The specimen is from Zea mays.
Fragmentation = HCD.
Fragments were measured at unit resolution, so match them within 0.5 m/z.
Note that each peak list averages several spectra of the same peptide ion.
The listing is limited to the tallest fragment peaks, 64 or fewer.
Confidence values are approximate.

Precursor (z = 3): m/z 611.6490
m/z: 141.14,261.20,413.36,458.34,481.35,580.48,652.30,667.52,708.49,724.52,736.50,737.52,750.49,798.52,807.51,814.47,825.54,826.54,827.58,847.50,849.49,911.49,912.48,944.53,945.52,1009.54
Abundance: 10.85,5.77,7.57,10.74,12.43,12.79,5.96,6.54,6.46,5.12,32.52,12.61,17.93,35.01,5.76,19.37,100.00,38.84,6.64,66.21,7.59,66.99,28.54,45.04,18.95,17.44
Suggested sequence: LRPGGVSSAPPYESM[+15.9949]LR
Probability correct: 90%
Calculated mass: 1831.9251 Da
Order not fixed by the main ion series: L1-G5, S8-A9, Y12-R17
Peak annotations:
- 825.54: b9
- 911.49: y7
- 826.54: b9 isotope
- 736.50: b8-18
- 912.48: y7 isotope
- 814.47: y6
- 580.48: b6
- 737.52: b8-18 isotope
- 481.35: b5
- 413.36: b9^2
- 667.52: b7
- 807.51: b9-18